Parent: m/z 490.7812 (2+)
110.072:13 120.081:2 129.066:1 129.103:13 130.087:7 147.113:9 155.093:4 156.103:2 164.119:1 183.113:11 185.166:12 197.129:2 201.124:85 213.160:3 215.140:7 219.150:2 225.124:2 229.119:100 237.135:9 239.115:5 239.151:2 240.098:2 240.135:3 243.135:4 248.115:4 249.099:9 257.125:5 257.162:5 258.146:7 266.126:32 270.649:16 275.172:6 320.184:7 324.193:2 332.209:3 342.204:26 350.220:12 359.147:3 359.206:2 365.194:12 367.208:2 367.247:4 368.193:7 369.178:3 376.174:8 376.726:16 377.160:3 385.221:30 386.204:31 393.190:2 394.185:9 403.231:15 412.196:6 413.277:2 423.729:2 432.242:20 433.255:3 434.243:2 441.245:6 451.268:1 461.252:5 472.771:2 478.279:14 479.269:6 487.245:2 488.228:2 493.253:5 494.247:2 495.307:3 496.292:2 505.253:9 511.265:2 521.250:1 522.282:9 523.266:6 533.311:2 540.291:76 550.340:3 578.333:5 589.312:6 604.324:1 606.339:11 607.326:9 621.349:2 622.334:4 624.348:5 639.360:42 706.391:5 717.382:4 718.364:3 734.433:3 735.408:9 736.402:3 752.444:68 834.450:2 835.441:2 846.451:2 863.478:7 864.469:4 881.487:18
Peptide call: VELVHQQK 99%
Modified residues: none; Elemental formula: C43H73N13O13; Explained intensity: 80%; Source protein: THO complex subunit 2 (THOC2, Q8NI27); Observed mass: 979.548 Da; Order taken from the database: none
Ions assigned: 110.072 (imm(H)), 129.103 (y1-H2O), 130.087 (y1-NH3), 147.113 (y1), 185.166 (internal LV-CO), 201.124 (a2), 213.160 (internal LV), 215.140 (internal EL-CO), 225.124 (internal EL-H2O), 229.119 (b2), 237.135 (internal VH), 243.135 (internal EL), 257.125 (internal QQ), 257.162 (y2-H2O), 258.146 (y2-NH3), 266.126 (internal HQ), 270.649 (y4++), 275.172 (y2), 320.184 (y5++), 324.193 (b3-H2O), 342.204 (b3), 350.220 (internal LVH), 365.194 (internal VHQ), 376.726 (y6++), 385.221 (y3-H2O), 386.204 (y3-NH3), 394.185 (internal HQQ), 403.231 (y3), 432.242 (y7-H2O++), 441.245 (y7++), 478.279 (internal LVHQ), 493.253 (internal VHQQ), 522.282 (y4-H2O), 523.266 (y4-NH3), 540.291 (y4), 550.340 (a5), 578.333 (b5), 622.334 (y5-NH3), 639.360 (y5), 706.391 (b6), 752.444 (y6), 834.450 (b7), 863.478 (y7-H2O), 864.469 (y7-NH3), 881.487 (y7)

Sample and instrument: Organism(s): Homo sapiens. Fragmentation technique: HCD.